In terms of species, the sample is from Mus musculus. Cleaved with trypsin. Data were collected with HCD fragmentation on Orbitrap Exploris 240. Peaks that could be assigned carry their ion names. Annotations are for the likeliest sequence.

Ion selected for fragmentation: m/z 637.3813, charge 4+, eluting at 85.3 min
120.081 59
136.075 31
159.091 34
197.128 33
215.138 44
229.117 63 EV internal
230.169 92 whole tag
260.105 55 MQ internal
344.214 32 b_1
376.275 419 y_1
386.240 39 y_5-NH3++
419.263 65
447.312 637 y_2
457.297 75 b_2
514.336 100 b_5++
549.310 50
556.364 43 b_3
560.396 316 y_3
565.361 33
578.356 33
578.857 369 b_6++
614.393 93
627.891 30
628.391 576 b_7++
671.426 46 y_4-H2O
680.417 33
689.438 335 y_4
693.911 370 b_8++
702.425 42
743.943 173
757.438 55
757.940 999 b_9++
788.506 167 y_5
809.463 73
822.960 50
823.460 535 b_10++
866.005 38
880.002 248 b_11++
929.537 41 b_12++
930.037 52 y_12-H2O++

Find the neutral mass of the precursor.
With 1.00728 as the proton mass, (m/z − 1.00728) × 4 = 2545.496 Da.

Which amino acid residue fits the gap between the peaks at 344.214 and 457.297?
A difference of 113.083 is observed; it matches leucine or isoleucine (L/I), residue mass 113.084.

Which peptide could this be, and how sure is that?
[TMT6plex]-NLVNK[TMT6plex]EVMQMLVELAK[TMT6plex] - secure

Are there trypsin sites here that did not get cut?
Yes, 1: after K5.

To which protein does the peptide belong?
Glucose-6-phosphate isomerase (Gpi, P06745), residues 58 to 73 (other genes whose proteins hold it: 1).

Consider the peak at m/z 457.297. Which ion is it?
The identity of the m/z 457.297 peak is b_2: the first 2 residues (NL), charge 1+.

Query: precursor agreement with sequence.
Calculation gives m/z 637.3809, hence an error of +0.7 ppm.